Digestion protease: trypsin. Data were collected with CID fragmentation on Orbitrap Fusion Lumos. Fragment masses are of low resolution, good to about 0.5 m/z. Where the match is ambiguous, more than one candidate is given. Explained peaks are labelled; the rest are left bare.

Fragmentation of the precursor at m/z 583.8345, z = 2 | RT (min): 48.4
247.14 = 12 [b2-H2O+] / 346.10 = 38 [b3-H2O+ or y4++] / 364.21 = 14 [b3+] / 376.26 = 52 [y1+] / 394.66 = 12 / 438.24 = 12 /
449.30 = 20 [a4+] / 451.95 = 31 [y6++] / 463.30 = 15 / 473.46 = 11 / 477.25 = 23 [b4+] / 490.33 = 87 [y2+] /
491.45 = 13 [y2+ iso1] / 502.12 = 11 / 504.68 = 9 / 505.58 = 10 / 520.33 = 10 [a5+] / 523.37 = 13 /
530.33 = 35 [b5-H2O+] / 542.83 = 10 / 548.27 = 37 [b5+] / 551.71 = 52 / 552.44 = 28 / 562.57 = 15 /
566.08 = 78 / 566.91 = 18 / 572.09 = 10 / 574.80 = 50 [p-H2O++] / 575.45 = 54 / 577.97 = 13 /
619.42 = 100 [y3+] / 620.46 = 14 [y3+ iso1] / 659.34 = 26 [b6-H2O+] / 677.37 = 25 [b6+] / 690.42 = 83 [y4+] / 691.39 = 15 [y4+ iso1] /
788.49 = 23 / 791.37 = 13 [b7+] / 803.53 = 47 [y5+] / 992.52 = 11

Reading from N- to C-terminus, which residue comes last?
It is lysine (K).

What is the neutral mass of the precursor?
M = (m/z − 1.00728) × 2 = 1165.654 Da.

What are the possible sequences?
YTVLAENK[TMT6plex]
Estimated probability: 99%